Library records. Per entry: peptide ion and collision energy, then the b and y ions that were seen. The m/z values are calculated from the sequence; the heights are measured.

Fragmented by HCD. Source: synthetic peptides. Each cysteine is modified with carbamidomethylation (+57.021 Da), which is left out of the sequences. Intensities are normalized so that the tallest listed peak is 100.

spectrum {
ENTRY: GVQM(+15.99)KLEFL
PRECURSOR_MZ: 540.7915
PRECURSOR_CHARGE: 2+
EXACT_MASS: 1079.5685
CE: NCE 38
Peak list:
> 132.102 (100) [y1]
> 157.097 (60) [b2]
> 279.170 (96) [y2]
> 285.156 (48) [b3]
> 408.213 (3) [y3]
> 432.191 (27) [b4]
> 560.286 (10) [b5]
> 649.392 (29) [y5]
> 673.370 (23) [b6]
> 796.427 (8) [y6]
> 802.413 (27) [b7]
> 949.481 (2) [b8]
}

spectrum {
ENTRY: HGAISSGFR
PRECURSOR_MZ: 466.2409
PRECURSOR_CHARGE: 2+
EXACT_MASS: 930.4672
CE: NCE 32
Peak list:
> 175.119 (12) [y1]
> 195.088 (55) [b2]
> 266.125 (21) [b3]
> 379.209 (9) [y3]
> 466.241 (94) [y4]
> 553.273 (24) [y5]
> 610.294 (3) [b7]
> 666.357 (20) [y6]
> 737.394 (34) [y7]
> 757.363 (1) [b8]
> 794.416 (100) [y8]
}

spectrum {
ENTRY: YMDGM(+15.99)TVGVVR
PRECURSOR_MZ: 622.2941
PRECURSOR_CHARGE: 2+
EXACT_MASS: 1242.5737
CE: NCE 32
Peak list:
> 175.119 (18) [y1]
> 274.187 (14) [y2]
> 295.111 (19) [b2]
> 373.256 (4) [y3]
> 410.138 (10) [b3]
> 430.277 (44) [y4]
> 467.159 (2) [b4]
> 529.346 (23) [y5]
> 540.762 (5) [y10++]
> 614.195 (1) [b5]
> 630.393 (41) [y6]
> 777.429 (10) [y7]
> 834.450 (34) [y8]
> 949.477 (100) [y9]
> 1080.518 (13) [y10]
}

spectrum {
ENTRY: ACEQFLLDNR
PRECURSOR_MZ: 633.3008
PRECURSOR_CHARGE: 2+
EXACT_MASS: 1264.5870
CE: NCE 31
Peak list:
> 175.119 (13) [y1]
> 232.075 (72) [b2]
> 289.162 (81) [y2]
> 361.118 (21) [b3]
> 389.216 (3) [y6++]
> 404.189 (44) [y3]
> 489.176 (11) [b4]
> 517.273 (69) [y4]
> 597.782 (4) [y9++]
> 630.357 (83) [y5]
> 636.245 (11) [b5]
> 749.329 (5) [b6]
> 777.425 (100) [y6]
> 905.484 (58) [y7]
> 1034.526 (92) [y8]
}

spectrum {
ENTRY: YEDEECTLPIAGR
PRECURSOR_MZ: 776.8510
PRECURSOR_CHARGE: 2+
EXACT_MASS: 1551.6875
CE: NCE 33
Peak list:
> 175.119 (5) [y1]
> 232.140 (14) [y2]
> 293.113 (23) [b2]
> 303.178 (19) [y3]
> 408.140 (18) [b3]
> 416.262 (4) [y4]
> 513.314 (100) [y5]
> 537.183 (6) [b4]
> 626.398 (19) [y6]
> 666.225 (4) [b5]
> 727.446 (25) [y7]
> 887.477 (39) [y8]
> 1016.519 (25) [y9]
> 1145.562 (11) [y10]
> 1260.589 (27) [y11]
> 1389.631 (3) [y12]
}

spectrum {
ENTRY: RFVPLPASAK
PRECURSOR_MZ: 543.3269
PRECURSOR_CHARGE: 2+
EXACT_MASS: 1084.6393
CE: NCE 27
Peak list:
> 147.113 (47) [y1]
> 218.150 (28) [y2]
> 305.182 (29) [y3]
> 355.721 (14) [b6++]
> 391.240 (14) [b7++]
> 391.742 (4) [y8++]
> 403.245 (16) [b3]
> 434.756 (8) [b8++]
> 473.272 (41) [y5]
> 613.382 (100) [b5]
> 683.409 (18) [y7]
> 781.472 (40) [b7]
> 782.477 (14) [y8]
> 868.504 (40) [b8]
> 929.545 (8) [y9]
> 939.541 (66) [b9]
}

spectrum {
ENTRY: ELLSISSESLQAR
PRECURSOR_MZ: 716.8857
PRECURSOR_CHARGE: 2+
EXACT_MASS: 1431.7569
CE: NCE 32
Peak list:
> 175.119 (9) [y1]
> 243.134 (41) [b2]
> 246.156 (4) [y2]
> 356.218 (7) [b3]
> 374.215 (5) [y3]
> 443.250 (6) [b4]
> 487.299 (4) [y4]
> 574.331 (16) [y5]
> 703.373 (10) [y6]
> 790.405 (25) [y7]
> 859.441 (4) [b8]
> 877.437 (100) [y8]
> 990.521 (26) [y9]
> 1059.557 (5) [b10]
> 1077.553 (55) [y10]
> 1190.638 (17) [y11]
}

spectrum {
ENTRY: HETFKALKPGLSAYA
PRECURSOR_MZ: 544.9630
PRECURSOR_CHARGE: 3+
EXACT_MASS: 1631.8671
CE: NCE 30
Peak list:
> 253.118 (63) [y2]
> 267.109 (1) [b2]
> 324.155 (1) [y3]
> 357.682 (1) [b6++]
> 368.156 (26) [b3]
> 414.224 (2) [b7++]
> 478.272 (5) [b8++]
> 515.225 (8) [b4]
> 611.851 (8) [b11++]
> 633.366 (2) [y12++]
> 643.320 (5) [b5]
> 655.367 (14) [b12++]
> 678.346 (4) [y7]
> 690.885 (100) [b13++]
> 714.357 (8) [b6]
> 772.417 (14) [b14++]
> 806.441 (2) [y8]
> 827.441 (13) [b7]
> 955.536 (5) [b8]
}

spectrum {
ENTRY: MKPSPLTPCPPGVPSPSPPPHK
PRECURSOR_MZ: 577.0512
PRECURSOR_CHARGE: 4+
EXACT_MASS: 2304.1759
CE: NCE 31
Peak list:
> 147.113 (13) [y1]
> 191.116 (4) [y3++]
> 260.143 (10) [b2]
> 271.144 (3) [b5++]
> 284.172 (1) [y2]
> 288.169 (13) [y5++]
> 327.686 (1) [b6++]
> 378.210 (7) [b7++]
> 380.211 (41) [y7++]
> 381.224 (9) [y3]
> 423.727 (1) [y8++]
> 431.903 (3) [y13+++]
> 444.228 (1) [b4]
> 472.253 (29) [y9++]
> 478.277 (20) [y4]
> 506.751 (4) [b9++]
> 517.598 (1) [y15+++]
> 541.280 (6) [b5]
> 575.330 (42) [y5]
> 598.825 (13) [y12++]
> 603.804 (1) [b11++]
> 647.351 (100) [y13++]
> 650.336 (3) [y19+++]
> 654.364 (10) [b6]
> 662.362 (10) [y6]
> 681.849 (4) [b13++]
> 720.364 (6) [b21+++]
> 727.366 (4) [y14++]
> 730.375 (3) [b14++]
> 755.412 (26) [b7]
> 759.415 (22) [y7]
> 775.893 (7) [y15++]
> 846.447 (6) [y8]
> 943.500 (23) [y9]
> 1012.495 (6) [b9]
> 1196.642 (3) [y12]
> 1293.695 (3) [y13]
}

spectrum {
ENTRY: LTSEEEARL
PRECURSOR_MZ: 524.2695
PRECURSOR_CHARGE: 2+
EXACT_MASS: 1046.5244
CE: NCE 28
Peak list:
> 215.139 (26) [b2]
> 288.203 (2) [y2]
> 359.240 (7) [y3]
> 417.204 (3) [y7++]
> 458.722 (4) [b8++]
> 467.727 (5) [y8++]
> 488.283 (10) [y4]
> 617.325 (23) [y5]
> 746.368 (16) [y6]
> 833.400 (100) [y7]
> 916.437 (4) [b8]
> 934.448 (28) [y8]
}

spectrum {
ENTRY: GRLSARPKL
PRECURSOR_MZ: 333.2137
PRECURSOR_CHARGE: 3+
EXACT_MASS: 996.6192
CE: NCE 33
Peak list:
> 132.102 (38) [y1]
> 179.128 (1) [y3++]
> 207.627 (2) [b4++]
> 214.130 (42) [b2]
> 260.197 (6) [y2]
> 321.196 (100) [b6++]
> 327.214 (20) [b3]
> 336.214 (2) [y6++]
> 357.250 (6) [y3]
> 369.722 (29) [b7++]
> 414.246 (21) [b4]
> 433.770 (66) [b8++]
> 485.283 (25) [b5]
> 513.351 (3) [y4]
> 584.388 (5) [y5]
> 641.384 (3) [b6]
> 671.420 (19) [y6]
> 738.437 (3) [b7]
}

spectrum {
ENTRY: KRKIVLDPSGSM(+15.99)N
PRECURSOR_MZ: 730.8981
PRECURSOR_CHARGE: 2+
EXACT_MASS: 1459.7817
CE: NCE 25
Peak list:
> 280.096 (7) [y2]
> 285.203 (2) [b2]
> 367.128 (4) [y3]
> 413.298 (2) [b3]
> 424.150 (3) [y4]
> 511.182 (2) [y5]
> 526.382 (5) [b4]
> 547.838 (1) [b10++]
> 591.354 (5) [b11++]
> 608.234 (100) [y6]
> 625.451 (7) [b5]
> 664.871 (29) [b12++]
> 666.851 (4) [y12++]
> 723.261 (11) [y7]
> 738.535 (14) [b6]
> 836.345 (4) [y8]
> 853.562 (100) [b7]
> 935.414 (3) [y9]
> 1037.647 (2) [b9]
> 1094.668 (3) [b10]
> 1181.700 (2) [b11]
}